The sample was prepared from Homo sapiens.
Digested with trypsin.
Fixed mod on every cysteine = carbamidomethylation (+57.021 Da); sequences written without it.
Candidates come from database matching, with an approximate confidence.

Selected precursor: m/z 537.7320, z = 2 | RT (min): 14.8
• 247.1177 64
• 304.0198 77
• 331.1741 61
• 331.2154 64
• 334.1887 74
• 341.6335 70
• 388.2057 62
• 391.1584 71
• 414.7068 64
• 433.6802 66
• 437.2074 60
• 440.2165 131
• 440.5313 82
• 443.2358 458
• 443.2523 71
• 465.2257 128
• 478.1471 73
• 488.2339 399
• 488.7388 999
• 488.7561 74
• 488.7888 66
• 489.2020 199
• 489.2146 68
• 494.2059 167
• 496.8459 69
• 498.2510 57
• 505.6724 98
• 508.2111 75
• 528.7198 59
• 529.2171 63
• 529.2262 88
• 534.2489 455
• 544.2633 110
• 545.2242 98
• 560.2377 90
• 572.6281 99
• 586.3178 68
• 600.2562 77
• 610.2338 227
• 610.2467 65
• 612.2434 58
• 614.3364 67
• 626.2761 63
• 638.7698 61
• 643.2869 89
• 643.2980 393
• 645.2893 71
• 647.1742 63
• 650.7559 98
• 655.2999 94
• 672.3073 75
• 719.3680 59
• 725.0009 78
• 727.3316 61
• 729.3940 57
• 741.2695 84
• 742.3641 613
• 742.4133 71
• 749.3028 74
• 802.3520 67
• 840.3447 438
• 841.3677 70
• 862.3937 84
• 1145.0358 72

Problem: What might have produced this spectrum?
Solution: PHVMS[+79.9663]PGNR
Probability correct: 0.99

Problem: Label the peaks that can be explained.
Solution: 334.19 (b3+) | 440.22 (y8-H3PO4++) | 443.24 (y4+) | 465.23 (b4+) | 488.74 (precursor-H3PO4++) | 489.20 (y8++) | 528.72 (precursor-H2O++) | 529.22 (precursor-NH3++) | 534.25 (b5-H3PO4+) | 610.23 (y5+) | 643.30 (y6-H3PO4+) | 741.27 (y6+) | 742.36 (y7-H3PO4+) | 802.35 (b8-H3PO4+) | 840.34 (y7+)

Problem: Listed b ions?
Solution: b3 and b4.

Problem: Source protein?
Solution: Atrophin-1 (ATN1, P54259), residues 892 to 900.

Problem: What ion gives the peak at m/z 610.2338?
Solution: Assignment for m/z 610.2338: y5+, i.e. the last 5 residues (SPGNR), charge 1+.